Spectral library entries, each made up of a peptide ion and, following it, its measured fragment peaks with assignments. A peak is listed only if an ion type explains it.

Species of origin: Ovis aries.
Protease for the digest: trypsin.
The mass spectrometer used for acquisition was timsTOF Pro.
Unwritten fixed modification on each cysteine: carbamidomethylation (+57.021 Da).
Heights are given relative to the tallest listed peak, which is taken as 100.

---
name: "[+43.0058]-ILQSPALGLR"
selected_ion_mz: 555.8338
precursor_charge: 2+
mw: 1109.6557
mz: [328.194,329.182,345.224,357.213,369.210,412.242,458.303,529.340,626.398,695.426,713.429,823.479,824.472,841.487,936.558,954.574,955.573]
intensity: [4,5,7,6,2,9,10,6,97,5,100,3,5,17,6,4,4]
assignment: ["y3-NH3","LQS internal","y3","y7 2+","SPAL internal","y8-H2O 2+","y4","y5","y6","y7-H2O","y7","b8","y8-NH3","y8","b9","y9","y9 iso1"]
P(correct): 0.90

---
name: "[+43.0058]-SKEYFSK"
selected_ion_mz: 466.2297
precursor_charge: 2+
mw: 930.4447
mz: [216.133,234.142,259.141,381.214,457.716,526.269,534.216,544.277,673.319,681.288,767.341,801.415]
intensity: [4,4,5,27,29,4,4,41,100,4,5,7]
assignment: ["y2-H2O","y2","b2","y3","parent-NH3 2+","y4-H2O","b4-NH3","y4","y5","b5-NH3","b6-H2O","y6"]
P(correct): 0.85